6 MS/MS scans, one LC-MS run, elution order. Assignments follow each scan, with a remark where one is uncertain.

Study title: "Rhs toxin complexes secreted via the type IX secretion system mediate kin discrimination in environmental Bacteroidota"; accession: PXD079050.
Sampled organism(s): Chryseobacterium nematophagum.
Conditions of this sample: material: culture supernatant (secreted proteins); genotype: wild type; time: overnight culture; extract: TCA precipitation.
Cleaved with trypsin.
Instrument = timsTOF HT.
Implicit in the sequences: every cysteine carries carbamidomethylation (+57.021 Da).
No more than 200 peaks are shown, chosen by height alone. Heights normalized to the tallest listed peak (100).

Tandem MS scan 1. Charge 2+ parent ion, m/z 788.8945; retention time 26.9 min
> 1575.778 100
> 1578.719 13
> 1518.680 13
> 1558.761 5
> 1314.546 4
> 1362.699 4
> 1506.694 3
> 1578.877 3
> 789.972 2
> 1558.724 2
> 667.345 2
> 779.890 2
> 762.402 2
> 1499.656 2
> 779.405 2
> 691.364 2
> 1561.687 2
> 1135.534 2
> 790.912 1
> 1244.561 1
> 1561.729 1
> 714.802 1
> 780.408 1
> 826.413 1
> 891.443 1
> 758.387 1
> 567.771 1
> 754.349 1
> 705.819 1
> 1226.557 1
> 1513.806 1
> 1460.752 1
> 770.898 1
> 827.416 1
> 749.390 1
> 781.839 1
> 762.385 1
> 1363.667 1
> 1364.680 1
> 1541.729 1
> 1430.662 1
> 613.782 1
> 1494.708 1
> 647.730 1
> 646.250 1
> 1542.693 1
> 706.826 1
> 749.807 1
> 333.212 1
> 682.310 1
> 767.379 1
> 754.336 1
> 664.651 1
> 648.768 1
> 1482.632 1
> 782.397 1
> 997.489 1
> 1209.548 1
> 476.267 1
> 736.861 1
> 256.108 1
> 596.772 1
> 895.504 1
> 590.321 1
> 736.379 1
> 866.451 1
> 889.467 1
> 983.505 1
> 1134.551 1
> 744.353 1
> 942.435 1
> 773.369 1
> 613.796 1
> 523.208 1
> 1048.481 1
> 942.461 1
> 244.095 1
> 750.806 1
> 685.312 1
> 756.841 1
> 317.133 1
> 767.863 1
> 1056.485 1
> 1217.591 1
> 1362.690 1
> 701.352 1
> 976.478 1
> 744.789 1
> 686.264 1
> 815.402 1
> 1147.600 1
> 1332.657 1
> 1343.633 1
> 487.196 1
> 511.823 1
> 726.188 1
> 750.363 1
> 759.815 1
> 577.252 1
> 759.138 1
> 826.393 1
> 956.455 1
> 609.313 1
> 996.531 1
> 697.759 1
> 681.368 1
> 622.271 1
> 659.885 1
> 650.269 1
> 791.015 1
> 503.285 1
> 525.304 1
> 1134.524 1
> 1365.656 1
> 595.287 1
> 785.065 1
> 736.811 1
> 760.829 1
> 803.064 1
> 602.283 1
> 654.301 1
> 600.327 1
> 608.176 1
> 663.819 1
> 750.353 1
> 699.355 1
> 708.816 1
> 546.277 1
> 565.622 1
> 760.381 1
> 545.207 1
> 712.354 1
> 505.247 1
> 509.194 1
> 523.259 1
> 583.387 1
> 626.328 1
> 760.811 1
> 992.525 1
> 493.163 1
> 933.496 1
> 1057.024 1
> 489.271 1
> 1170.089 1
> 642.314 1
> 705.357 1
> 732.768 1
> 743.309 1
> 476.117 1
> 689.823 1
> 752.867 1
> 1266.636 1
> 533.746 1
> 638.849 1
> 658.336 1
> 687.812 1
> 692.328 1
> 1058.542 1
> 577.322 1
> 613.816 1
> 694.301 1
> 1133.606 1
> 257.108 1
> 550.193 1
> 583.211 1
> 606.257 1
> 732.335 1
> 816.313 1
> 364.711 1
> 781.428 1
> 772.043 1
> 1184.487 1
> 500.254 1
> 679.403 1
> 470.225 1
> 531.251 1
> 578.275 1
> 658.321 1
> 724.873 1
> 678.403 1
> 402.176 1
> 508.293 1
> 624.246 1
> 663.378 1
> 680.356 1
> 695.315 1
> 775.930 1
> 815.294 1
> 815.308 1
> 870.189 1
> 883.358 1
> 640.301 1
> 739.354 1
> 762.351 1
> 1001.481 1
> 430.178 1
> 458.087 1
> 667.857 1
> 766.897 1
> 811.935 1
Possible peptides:
#1 NEWGALRN[Deamidated]NSTVSK, probability 0.25
#2 NEWGALRNN[Deamidated]STVSK, probability 0.15
The fragments leave the site open.
Marked peaks under the best match:
ion	m/z
y3	333.212
y7	750.363
y11	1147.600
y12(2+)	667.345
b2	244.095
b3	430.178
b4	487.196
b8	942.435
b9	1056.485
b11	1244.561
b12	1343.633
b13	1430.662
y5-H2O	503.285
y12-H2O(2+)	658.336
b11-H2O	1226.557
b11-H2O(2+)	613.782
b12-NH3(2+)	663.819
a3	402.176
parent-H2O(2+)	779.890

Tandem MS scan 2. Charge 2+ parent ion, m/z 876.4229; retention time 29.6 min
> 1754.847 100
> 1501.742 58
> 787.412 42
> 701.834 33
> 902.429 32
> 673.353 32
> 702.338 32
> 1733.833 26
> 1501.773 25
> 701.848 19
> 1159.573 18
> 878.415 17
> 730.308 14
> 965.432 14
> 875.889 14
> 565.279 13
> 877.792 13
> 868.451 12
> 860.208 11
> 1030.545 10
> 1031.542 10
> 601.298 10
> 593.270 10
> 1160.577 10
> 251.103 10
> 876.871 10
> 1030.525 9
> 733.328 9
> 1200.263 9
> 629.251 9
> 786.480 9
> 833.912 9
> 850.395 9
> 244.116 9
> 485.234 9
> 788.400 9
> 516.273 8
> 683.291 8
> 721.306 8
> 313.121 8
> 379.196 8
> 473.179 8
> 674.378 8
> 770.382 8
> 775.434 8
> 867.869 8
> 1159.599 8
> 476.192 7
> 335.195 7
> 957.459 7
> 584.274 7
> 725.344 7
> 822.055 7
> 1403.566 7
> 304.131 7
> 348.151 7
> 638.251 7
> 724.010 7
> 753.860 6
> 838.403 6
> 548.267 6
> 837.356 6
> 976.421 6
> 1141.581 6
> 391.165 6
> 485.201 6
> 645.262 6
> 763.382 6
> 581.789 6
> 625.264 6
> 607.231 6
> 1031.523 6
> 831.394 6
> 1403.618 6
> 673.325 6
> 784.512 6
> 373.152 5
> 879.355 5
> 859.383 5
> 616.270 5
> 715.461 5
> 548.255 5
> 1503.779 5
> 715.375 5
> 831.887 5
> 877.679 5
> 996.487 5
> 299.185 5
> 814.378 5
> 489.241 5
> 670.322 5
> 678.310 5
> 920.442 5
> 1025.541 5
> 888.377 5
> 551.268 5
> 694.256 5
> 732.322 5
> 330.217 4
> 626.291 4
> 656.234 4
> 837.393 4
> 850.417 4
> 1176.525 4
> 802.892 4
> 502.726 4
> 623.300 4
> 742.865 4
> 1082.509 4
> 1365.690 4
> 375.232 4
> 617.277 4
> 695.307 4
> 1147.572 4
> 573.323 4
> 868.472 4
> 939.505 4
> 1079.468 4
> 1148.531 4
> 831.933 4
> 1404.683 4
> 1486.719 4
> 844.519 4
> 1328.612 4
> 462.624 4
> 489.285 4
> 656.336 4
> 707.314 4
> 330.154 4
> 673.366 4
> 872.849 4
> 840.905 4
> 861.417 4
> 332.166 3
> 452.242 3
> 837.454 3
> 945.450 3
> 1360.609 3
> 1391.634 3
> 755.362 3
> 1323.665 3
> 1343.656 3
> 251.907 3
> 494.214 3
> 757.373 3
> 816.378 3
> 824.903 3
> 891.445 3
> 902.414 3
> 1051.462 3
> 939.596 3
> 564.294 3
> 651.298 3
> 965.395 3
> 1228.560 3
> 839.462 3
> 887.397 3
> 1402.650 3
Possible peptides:
#1 SYVGWQ[Deamidated]KN[Deamidated]NPSNSIR, probability 0.99
Order not shown by the fragments: S1-Y2, S13-R15
Marked peaks:
ion	m/z
y3	375.232
y4	489.285
y6	673.353
y7	787.412
y8	902.429
y9	1030.525
y10	1159.573
y11(2+)	673.325
y12	1402.650
y12(2+)	701.834
y13	1501.742
b2	251.103
b5	593.270
b7	850.417
b8	965.432
b9	1079.468
b10	1176.525
y6-NH3	656.336
y7-NH3	770.382
y10-H2O	1141.581
y11-NH3	1328.612
y13-NH3(2+)	742.865
b3-H2O	332.166
a5	565.279
a10	1148.531
internal-GWQ[Deamidated]	373.152
y12(2+) 13C	702.338
y9 13C	1031.523
y10 13C	1160.577

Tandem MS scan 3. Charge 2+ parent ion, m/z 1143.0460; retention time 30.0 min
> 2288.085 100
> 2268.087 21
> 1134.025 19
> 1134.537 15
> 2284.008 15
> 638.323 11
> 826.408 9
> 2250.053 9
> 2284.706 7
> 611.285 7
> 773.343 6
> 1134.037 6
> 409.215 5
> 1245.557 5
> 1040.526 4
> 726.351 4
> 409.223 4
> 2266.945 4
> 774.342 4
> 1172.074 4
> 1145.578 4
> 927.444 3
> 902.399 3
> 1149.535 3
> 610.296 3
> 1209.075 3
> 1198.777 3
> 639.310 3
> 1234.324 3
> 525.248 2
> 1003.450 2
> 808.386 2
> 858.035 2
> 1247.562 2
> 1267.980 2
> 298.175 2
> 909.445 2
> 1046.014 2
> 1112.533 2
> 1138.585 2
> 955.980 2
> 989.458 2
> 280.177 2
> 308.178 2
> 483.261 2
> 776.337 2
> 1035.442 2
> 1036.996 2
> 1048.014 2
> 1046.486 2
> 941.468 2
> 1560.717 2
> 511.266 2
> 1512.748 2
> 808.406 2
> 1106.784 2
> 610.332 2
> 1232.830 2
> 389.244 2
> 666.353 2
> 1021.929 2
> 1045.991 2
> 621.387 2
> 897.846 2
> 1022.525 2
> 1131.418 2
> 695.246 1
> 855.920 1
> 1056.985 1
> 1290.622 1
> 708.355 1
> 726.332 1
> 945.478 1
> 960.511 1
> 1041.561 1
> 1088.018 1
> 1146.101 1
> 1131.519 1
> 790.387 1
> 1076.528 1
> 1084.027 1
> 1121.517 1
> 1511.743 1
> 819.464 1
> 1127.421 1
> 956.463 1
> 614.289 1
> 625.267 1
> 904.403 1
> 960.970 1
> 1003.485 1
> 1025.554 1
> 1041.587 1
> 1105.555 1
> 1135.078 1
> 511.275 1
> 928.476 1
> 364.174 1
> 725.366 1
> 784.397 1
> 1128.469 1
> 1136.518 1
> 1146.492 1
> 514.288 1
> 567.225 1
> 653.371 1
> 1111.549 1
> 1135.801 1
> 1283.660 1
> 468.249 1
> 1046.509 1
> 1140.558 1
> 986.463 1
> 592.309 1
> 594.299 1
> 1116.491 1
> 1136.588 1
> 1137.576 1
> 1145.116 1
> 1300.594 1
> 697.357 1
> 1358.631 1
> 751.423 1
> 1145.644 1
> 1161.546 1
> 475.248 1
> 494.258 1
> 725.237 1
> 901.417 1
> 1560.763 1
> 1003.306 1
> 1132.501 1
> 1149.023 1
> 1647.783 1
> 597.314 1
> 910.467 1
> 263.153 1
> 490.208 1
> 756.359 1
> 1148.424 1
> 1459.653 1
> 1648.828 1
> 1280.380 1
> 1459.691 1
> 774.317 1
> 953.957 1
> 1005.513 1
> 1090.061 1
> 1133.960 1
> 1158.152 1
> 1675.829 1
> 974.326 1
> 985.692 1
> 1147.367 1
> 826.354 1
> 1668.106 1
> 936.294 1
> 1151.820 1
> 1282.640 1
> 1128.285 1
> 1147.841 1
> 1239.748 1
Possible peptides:
#1 GHITTQSTTLNQTQ[Deamidated]YSFNSR, probability 0.60
#2 GHITTQSTTLNQTQYSFN[Deamidated]SR, probability 0.25
The fragments leave the site open.
Marked peaks under the best match:
ion	m/z
y5	610.296
y6	773.343
y7	902.399
y8	1003.450
y9	1131.519
y10	1245.557
y11	1358.631
y12	1459.691
y13	1560.717
y14	1647.783
y17(2+)	989.458
y18(2+)	1046.014
b3	308.178
b4	409.223
b6	638.323
b7	725.366
b8	826.408
b9	927.444
b10	1040.526
b12	1282.640
b14	1512.748
b15	1675.829
y18-H2O(2+)	1036.996
b8-H2O	808.386
b9-H2O	909.445
b10-H2O	1022.525
b11-H2O	1136.588
b11-NH3	1137.576
b18-H2O(2+)	1003.485
a3	280.177
a6	610.332
parent-H2O(2+)	1134.037
y6 13C	774.342
y18(2+) 13C	1046.509

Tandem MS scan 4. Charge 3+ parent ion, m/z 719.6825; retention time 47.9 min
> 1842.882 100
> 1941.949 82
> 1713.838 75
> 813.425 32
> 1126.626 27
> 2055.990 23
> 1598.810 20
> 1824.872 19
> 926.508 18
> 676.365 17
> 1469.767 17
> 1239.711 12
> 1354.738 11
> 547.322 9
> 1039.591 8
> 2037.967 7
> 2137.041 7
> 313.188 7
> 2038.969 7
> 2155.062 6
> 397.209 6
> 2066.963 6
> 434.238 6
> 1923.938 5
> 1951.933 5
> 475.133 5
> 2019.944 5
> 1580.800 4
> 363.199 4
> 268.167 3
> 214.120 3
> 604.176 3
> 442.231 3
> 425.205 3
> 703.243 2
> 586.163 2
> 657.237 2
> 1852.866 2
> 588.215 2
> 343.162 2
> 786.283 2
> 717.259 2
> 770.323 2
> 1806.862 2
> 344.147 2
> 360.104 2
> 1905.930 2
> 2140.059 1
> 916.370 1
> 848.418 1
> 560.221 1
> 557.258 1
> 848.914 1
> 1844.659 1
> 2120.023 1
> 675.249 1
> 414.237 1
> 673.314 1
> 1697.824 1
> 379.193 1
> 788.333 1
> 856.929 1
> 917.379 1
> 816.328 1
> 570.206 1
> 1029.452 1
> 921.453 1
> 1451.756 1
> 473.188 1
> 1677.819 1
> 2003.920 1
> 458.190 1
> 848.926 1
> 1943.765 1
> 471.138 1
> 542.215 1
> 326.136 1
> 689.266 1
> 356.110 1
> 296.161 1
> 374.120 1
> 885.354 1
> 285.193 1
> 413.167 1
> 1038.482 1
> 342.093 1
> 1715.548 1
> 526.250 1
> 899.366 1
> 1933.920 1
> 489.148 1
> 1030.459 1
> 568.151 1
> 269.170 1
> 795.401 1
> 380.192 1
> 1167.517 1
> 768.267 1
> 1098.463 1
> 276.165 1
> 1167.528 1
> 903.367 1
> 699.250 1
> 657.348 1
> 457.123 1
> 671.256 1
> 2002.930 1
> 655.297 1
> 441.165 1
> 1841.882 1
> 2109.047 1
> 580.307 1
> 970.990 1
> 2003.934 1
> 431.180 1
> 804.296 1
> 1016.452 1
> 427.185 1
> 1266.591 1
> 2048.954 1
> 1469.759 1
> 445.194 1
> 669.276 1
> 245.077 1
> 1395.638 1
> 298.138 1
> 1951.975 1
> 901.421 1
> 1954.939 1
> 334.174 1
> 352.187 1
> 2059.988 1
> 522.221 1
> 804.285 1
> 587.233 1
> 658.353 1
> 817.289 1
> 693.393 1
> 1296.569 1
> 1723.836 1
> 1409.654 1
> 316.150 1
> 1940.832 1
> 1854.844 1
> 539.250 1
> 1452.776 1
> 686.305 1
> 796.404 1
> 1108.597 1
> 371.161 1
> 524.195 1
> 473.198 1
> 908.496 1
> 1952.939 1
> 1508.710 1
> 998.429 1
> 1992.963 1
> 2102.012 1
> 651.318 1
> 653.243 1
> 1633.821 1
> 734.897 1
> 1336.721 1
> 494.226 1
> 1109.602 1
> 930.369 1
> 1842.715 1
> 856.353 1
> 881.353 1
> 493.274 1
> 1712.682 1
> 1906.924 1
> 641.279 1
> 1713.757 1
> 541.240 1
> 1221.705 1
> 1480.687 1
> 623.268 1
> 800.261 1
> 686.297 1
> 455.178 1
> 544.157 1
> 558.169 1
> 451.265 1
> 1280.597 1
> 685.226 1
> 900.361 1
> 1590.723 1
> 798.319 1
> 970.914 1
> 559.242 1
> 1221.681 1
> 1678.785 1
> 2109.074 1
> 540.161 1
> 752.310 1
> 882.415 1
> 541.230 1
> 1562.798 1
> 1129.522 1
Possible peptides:
#1 SDLETCITFLQKTWEER as its M+1 isotope, probability 0.25
#2 SDLETCITFLQ[Deamidated]KTWEER, probability 0.15
The 1 Da shift has two readings: isotope or deamidation.
Marked peaks under the best match:
ion	m/z
y6	848.418
b3	316.150
b4	445.194
b14	1723.836
b15	1852.866
b3-H2O	298.138
b4-H2O	427.185
a15	1824.872

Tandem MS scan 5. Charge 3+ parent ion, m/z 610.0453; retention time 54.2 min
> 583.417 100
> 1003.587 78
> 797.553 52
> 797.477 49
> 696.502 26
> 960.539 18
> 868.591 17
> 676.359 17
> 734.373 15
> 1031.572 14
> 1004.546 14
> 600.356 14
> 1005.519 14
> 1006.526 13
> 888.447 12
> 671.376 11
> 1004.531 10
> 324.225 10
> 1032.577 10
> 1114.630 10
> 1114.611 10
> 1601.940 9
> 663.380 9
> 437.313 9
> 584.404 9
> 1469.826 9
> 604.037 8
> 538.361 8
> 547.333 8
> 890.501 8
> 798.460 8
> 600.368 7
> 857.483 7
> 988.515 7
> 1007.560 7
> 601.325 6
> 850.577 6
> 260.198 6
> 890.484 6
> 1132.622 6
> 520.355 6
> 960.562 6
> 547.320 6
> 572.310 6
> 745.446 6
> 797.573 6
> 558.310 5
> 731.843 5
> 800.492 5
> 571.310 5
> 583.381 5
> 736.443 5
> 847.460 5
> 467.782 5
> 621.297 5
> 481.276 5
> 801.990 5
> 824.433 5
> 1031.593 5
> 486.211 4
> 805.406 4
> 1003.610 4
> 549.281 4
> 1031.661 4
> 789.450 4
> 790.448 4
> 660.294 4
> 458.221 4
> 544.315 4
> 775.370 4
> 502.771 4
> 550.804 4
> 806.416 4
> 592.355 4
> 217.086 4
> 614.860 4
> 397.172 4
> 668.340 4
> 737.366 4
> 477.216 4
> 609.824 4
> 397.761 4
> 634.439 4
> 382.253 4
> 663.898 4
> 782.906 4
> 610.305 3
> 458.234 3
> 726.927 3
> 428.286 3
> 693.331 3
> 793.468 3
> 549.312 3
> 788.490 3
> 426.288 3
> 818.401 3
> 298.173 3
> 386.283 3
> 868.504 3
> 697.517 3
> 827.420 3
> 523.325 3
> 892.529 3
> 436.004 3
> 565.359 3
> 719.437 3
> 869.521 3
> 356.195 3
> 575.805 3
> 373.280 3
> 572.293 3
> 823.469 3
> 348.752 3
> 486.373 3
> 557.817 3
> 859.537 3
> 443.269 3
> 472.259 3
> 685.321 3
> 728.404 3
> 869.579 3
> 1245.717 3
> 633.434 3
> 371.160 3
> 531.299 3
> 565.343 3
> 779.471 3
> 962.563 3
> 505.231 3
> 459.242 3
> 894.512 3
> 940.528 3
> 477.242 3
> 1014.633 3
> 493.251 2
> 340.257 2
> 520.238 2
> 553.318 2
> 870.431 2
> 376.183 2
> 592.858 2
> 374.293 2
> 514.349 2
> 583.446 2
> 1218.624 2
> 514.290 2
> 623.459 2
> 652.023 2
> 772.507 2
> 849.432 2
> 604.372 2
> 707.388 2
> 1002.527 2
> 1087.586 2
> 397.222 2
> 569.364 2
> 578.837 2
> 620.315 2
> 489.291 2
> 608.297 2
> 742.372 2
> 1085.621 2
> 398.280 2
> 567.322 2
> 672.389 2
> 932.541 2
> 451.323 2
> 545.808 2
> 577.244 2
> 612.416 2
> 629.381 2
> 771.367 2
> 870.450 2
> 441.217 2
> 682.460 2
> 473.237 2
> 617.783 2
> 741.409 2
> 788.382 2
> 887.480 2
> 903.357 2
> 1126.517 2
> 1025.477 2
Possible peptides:
#1 LILKN[Deamidated]VDYATLPIIIK, probability 0.95
Order not shown by the fragments: K4-N5, I15-K16
Marked peaks:
ion	m/z
y2	260.198
y3	373.280
y4	486.373
y5	583.417
y6	696.502
y6(2+)	348.752
y7	797.553
y8	868.591
y9	1031.661
y14	1601.940
b3	340.257
b5	583.381
b6	682.460
b7	797.477
b8	960.539
b9	1031.572
b10	1132.622
b11	1245.717
y8-H2O	850.577
y8-NH3(2+)	426.288
y9-NH3	1014.633
y11-NH3(2+)	614.860
y12-NH3(2+)	672.389
b4-NH3	451.323
b7-H2O	779.471
b8-NH3(2+)	472.259
b10-H2O	1114.611
b10-H2O(2+)	557.817
b10-NH3(2+)	558.310
b12-NH3(2+)	663.380
a8	932.541
a9	1003.587
parent-H2O(3+)	604.037
internal-LPII	437.313
parent-H2O(3+) 13C	604.372
b9 13C	1032.577

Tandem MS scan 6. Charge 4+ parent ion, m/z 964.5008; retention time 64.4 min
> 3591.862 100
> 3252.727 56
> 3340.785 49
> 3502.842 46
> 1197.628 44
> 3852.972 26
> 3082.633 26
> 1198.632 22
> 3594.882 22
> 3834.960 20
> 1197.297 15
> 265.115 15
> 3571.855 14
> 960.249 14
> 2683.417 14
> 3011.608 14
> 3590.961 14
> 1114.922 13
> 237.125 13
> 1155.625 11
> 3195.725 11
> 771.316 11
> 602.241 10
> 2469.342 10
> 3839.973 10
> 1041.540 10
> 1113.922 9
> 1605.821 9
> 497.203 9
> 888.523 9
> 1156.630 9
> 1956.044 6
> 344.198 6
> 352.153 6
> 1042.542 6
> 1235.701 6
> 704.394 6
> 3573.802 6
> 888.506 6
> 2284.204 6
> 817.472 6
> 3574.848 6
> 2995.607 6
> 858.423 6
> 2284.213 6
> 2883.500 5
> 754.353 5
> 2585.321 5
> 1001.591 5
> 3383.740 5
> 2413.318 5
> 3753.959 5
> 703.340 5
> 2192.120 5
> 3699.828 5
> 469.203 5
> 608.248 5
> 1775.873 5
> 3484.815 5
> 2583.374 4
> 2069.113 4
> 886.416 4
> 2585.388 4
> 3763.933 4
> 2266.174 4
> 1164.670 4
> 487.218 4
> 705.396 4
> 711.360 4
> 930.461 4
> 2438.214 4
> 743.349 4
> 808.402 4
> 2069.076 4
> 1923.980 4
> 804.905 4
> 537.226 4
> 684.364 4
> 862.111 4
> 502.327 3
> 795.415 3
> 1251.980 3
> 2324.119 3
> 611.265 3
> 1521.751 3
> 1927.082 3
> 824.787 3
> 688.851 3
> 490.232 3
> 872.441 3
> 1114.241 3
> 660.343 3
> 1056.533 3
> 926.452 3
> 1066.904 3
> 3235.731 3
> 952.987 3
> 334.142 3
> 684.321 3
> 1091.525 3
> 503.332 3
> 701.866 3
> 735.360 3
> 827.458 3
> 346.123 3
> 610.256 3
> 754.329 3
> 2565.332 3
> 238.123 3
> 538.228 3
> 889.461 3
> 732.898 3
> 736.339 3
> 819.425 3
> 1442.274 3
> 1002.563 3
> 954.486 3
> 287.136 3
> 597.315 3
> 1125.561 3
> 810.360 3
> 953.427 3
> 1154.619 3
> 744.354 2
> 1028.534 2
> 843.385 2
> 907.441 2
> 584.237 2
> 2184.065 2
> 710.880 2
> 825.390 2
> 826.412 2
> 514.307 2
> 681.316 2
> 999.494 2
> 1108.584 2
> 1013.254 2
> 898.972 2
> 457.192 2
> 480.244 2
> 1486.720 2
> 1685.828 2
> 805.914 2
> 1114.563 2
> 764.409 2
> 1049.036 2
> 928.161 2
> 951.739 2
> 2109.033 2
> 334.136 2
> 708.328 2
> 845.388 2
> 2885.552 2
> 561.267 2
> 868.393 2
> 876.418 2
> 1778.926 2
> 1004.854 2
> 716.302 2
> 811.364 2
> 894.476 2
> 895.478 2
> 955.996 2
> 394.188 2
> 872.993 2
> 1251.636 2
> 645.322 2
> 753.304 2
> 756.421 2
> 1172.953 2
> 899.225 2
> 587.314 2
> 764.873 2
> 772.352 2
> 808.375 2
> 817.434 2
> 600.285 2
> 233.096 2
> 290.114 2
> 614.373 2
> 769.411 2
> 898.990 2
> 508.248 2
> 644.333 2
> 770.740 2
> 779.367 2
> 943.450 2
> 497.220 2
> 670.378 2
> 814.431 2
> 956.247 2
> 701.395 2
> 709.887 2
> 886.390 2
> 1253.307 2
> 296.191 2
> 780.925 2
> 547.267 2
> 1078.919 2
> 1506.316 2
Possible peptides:
#1 TYSYSGLAQTVVDGKNTLVLDTEYAYIALSDKGVAK as its M+1 isotope, probability 0.85
Order not shown by the fragments: G14-K15, N16-T17, D21-T22, E23-Y24, S30-D31, K32-K36
Marked peaks:
ion	m/z
y5	502.327
y7	704.394
y8	817.472
y9	888.523
y10	1001.591
y11	1164.670
y12	1235.701
y14(2+)	764.409
y16(2+)	872.441
y18	1956.044
y19	2069.113
y21	2284.204
y23	2469.342
y24(3+)	862.111
y25	2683.417
y26(3+)	928.161
y27	2883.500
y27(2+)	1442.274
y28	3011.608
y28(2+)	1506.316
y29	3082.633
y30	3195.725
y31	3252.727
y32(3+)	1113.922
y33	3502.842
y34(3+)	1197.297
y35(3+)	1251.636
b2	265.115
b3	352.153
b5	602.241
b7	772.352
b8	843.385
b19(2+)	999.494
y21-H2O	2266.174
y22-H2O(2+)	1197.628
y31-NH3	3235.731
y33-H2O	3484.815
y34-H2O	3571.855
b3-H2O	334.142
b4-H2O	497.203
b5-H2O	584.237
b7-H2O	754.329
b8-H2O	825.390
b9-H2O	953.427
b23-H2O	2438.214
a2	237.125
a7	744.354
internal-DTE	346.123
y5 13C	503.332
y7 13C	705.396
y35(3+) 13C	1251.980